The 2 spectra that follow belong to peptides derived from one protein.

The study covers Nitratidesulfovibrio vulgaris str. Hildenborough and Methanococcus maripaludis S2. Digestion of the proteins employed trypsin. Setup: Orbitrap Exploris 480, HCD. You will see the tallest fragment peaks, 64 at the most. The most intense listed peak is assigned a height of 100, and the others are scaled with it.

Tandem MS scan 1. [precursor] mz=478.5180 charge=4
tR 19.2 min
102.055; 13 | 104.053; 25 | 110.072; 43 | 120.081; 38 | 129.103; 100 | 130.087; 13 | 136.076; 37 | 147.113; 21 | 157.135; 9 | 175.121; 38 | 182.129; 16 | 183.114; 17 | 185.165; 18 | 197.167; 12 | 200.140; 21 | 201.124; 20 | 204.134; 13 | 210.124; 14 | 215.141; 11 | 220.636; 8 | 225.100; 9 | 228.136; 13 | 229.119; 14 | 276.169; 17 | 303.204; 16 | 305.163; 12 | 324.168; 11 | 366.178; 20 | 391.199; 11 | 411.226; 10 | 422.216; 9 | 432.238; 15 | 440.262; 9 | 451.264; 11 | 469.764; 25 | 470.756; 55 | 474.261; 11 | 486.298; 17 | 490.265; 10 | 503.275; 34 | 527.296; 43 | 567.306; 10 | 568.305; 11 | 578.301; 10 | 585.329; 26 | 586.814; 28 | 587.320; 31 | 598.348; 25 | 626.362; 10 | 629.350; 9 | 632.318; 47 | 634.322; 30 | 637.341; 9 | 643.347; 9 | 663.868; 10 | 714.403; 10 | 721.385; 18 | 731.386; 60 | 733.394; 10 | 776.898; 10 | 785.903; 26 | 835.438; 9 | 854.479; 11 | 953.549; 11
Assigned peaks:
- y1, 147.113
- y2, 204.134
- y3, 303.204
- y4, 440.262
- y4++, 220.636
- y5, 527.296
- y6, 626.362
- y8, 854.479
- y9, 953.549
- y12++, 598.348
- y13++, 663.868
- y14++, 721.385
- y15++, 785.903
- y16++, 835.438
- b5, 585.329
- b12++, 643.347
- y1-H2O, 129.103
- y1-NH3, 130.087
- y15-H2O++, 776.898
- b5-NH3, 568.305
- b9-H2O++, 470.756
- parent-NH3++++, 474.261
- internal-VSH, 324.168
- E immonium, 102.055
- M immonium, 104.053
- H immonium, 110.072
Call: KIVEDMGGKVDLVSHVGK 0.99

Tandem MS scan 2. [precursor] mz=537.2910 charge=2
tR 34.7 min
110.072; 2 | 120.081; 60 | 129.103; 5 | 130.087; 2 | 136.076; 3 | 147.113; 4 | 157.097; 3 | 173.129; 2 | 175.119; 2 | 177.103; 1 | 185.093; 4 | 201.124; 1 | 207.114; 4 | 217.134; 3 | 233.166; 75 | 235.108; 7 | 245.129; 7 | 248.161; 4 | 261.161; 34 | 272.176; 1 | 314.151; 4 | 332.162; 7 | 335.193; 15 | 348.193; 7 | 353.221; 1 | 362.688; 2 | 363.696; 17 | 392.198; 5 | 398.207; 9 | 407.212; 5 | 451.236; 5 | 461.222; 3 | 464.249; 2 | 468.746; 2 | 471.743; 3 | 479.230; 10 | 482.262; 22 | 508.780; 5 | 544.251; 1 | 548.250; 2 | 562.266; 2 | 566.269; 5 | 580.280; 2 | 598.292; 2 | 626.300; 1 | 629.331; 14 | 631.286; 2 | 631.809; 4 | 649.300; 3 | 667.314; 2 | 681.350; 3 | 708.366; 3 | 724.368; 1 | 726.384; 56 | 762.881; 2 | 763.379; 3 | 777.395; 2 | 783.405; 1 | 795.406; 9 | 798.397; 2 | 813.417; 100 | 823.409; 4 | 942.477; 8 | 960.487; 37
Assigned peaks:
- y1, 147.113
- y2, 248.161
- y3, 335.193
- y4, 482.262
- y5, 629.331
- y6, 726.384
- y6++, 363.696
- y7, 813.417
- y7++, 407.212
- y8, 960.487
- b2, 261.161
- b3, 348.193
- y1-H2O, 129.103
- y1-NH3, 130.087
- y4-H2O, 464.249
- y7-H2O, 795.406
- y7-H2O++, 398.207
- y8-H2O, 942.477
- y8-H2O++, 471.743
- a2, 233.166
- internal-SP-CO, 157.097
- internal-SP, 185.093
- internal-FS-CO, 207.114
- internal-PF-CO, 217.134
- internal-FS, 235.108
- internal-PF, 245.129
- internal-FSP-H2O, 314.151
- internal-FSP, 332.162
- internal-PFF, 392.198
- internal-FSPF, 479.230
- internal-PFFST, 580.280
- F immonium, 120.081
Call: IFSPFFSTK 0.99

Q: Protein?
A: histidine kinase (DVU_3152, Q726F6, Nitratidesulfovibrio vulgaris).

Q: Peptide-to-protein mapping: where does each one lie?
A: IFSPFFSTK (435-443), KIVEDMGGKVDLVSHVGK (456-473).

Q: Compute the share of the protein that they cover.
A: Coverage: 27 of 553 residues, 5%.